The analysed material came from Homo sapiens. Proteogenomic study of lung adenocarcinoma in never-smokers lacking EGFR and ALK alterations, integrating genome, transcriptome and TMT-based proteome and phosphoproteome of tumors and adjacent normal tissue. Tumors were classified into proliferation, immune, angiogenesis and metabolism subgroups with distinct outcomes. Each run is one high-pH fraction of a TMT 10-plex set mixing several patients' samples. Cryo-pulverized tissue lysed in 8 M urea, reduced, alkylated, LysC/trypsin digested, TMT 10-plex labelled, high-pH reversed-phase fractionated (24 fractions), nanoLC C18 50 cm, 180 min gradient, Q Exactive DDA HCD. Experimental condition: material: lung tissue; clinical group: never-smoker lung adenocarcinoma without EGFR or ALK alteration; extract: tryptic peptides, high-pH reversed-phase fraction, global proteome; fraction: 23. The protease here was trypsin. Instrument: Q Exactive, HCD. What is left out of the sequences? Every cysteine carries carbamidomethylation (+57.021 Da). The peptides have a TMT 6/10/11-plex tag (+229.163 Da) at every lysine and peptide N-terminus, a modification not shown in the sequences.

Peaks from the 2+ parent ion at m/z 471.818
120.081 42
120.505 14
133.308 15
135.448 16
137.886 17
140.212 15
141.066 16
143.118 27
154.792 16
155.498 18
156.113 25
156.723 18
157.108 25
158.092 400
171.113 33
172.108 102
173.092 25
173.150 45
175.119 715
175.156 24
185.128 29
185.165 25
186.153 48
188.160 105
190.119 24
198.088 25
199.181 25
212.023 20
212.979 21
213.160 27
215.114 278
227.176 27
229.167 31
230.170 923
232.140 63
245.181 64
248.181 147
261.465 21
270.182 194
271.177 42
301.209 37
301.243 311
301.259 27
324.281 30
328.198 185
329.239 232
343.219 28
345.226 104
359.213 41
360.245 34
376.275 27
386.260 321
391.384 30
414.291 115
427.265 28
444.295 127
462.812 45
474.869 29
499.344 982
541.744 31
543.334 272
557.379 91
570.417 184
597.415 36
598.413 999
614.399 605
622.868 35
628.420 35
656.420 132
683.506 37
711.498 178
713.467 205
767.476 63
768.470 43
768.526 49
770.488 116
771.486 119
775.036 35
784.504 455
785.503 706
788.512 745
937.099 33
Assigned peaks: {"143.118": "int. GI-CO", "157.108": "y1-H2O", "158.092": "y1-NH3", "171.113": "int. GI", "175.119": "y1", "185.165": "int. IV-CO", "213.160": "int. IV", "215.114": "y2-NH3", "230.170": "whole tag", "232.140": "y2", "270.182": "int. GIV", "301.243": "a1", "328.198": "y3-NH3", "329.239": "b1", "345.226": "y3", "386.260": "b2", "427.265": "y4-NH3", "444.295": "y4", "462.812": "precursor-H2O 2+", "499.344": "b3", "557.379": "y5", "570.417": "a4", "598.413": "b4", "614.399": "y6", "683.506": "a5", "711.498": "b5", "768.526": "b6"}
Assignment: VGIVIGR
Probability: 90%
Could also be: VGLVIGR (confidence 5%)
Modified residues: only the fixed ones
Theoretical neutral mass: 941.6225 Da
Matched intensity: 62%
Backbone bonds with an ion: 6 of 6